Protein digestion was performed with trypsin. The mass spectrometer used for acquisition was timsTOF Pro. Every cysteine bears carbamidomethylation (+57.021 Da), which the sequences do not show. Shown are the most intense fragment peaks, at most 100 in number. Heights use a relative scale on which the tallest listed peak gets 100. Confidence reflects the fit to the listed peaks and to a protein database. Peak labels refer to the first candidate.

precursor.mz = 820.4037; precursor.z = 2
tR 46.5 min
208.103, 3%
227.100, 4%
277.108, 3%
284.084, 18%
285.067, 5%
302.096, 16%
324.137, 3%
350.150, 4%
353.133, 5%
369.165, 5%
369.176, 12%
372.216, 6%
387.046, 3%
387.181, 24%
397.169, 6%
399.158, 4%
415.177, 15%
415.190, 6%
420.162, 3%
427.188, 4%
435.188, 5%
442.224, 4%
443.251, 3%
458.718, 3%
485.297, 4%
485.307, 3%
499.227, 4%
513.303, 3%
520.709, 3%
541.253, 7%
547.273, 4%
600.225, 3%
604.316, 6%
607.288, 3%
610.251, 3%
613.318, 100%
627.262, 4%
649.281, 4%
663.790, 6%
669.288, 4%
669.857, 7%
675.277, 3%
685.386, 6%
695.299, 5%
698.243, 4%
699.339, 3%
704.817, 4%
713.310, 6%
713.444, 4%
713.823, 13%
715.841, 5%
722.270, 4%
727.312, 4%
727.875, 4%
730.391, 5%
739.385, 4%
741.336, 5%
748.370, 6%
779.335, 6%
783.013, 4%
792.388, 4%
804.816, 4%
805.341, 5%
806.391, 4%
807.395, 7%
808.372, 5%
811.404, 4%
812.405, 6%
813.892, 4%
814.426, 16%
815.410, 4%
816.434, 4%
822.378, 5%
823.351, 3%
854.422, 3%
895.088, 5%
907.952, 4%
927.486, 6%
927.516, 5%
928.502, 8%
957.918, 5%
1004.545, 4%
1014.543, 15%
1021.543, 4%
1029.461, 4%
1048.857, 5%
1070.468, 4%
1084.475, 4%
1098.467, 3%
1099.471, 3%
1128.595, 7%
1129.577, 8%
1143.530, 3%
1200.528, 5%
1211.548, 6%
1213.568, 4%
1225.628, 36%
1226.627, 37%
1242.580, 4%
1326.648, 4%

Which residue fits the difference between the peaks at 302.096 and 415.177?
The gap equals 113.081 and corresponds to leucine or isoleucine (L/I), which has a residue mass of 113.084.

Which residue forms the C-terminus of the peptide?
Lysine [K].

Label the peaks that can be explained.
284.084 b3-H2O; 302.096 b3; 397.169 b4-H2O; 415.177 b4; 485.307 y4; 604.316 y11-H2O^2+; 613.318 y11^2+; 669.857 y12^2+; 685.386 y6; 695.299 b7-H2O; 713.310 b7; 808.372 b8-H2O; 811.404 prec-H2O^2+; 814.426 y7; 927.516 y8; 1014.543 y9; 1084.475 b10; 1128.595 y10; 1225.628 y11; 1226.627 y11 isotope

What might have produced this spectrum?
EGDIPNSLEEAIQPK (firm)

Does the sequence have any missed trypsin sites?
None were missed.

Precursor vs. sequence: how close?
theoretical_mz=820.4123; error=-10.5 ppm.